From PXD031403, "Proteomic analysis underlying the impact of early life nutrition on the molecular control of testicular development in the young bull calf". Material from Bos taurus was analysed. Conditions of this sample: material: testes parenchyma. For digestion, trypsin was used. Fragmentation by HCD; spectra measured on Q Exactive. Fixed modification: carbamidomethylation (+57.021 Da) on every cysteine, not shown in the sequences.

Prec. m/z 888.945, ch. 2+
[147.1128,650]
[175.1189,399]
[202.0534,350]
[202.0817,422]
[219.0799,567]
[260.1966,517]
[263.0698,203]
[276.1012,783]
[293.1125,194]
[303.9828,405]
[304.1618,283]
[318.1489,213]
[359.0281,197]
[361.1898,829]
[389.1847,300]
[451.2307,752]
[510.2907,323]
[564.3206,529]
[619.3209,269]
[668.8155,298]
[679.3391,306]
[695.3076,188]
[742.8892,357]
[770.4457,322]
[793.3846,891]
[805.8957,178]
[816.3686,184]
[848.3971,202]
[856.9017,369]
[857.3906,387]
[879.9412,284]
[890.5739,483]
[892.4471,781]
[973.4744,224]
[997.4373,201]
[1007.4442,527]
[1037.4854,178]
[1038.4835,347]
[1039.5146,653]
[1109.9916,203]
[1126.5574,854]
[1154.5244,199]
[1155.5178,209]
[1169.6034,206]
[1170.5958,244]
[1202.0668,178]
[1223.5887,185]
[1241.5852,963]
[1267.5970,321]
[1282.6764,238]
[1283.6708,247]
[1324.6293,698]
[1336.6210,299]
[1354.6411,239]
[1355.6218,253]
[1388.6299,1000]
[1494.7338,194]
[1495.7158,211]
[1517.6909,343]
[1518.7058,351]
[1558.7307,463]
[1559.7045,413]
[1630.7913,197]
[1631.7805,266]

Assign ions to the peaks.
147.1128 = y1 +K | 260.1966 = y2 +L | 510.2907 = y4 +SY | 770.4457 = y6 +FI | 742.8892 = y13²⁺ | 293.1125 = b2 +YE | 1007.4442 = b9 | 1154.5244 = b10 +F | 1267.5970 = b11 +I | 1354.6411 = b12 +S | 1517.6909 = b13 +Y | 1630.7913 = b14 +L | 1336.6210 = b12-H2O | 668.8155 = b12-H2O²⁺ | 879.9412 = prec-H2O²⁺ | 1155.5178 = b10 M+1 | 1518.7058 = b13 M+1

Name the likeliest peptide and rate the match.
YEGGRELSDFISYLK (confidence 0.99)

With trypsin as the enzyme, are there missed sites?
The chain stayed uncut after R5, which makes 1.

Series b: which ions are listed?
b2, b9, b10, b11, b12, b13 and b14.

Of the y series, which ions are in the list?
y1, y2, y4, y6 and y13.